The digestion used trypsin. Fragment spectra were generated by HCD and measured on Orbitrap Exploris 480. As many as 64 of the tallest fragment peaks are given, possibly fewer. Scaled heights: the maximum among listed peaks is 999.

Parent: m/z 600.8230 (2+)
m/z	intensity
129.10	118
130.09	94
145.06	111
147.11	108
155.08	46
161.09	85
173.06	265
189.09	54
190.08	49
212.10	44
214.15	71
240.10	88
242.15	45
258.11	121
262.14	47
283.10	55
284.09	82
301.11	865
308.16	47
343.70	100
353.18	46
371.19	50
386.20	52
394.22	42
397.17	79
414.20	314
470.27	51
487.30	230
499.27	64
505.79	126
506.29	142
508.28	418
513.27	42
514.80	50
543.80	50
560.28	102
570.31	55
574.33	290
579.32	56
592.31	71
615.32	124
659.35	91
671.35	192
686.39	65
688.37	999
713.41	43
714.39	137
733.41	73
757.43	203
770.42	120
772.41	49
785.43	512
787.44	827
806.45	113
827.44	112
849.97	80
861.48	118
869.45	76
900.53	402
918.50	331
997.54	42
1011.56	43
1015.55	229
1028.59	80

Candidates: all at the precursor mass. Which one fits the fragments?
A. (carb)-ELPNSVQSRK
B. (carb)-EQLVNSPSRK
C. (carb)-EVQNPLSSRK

Pick B, (carb)-EQLVNSPSRK. How many b and y ions match? 4 for A, 13 for B and 4 for C.

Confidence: 90%
Assignments: y6 at 688.37, b2 at 301.11, y7 at 787.44, y8 at 900.53, b3 at 414.20, y5 at 574.33, b1 at 173.06, y4 at 487.30, y6-NH3 at 671.35, y9-NH3^2+ at 506.29, y9-H2O^2+ at 505.79, y7-NH3 at 770.42, y1-H2O at 129.10, a1 at 145.06, y1 at 147.11, y1-NH3 at 130.09, b2-NH3 at 284.09, y9 at 1028.59, b3-NH3 at 397.17, precursor-NH3^2+ at 592.31, QL-CO internal at 214.15, b2-H2O at 283.10, a3 at 386.20, y4-NH3 at 470.27, y9^2+ at 514.80, QL internal at 242.15, y9-NH3 at 1011.56, b4 at 513.27, y7^2+ at 394.22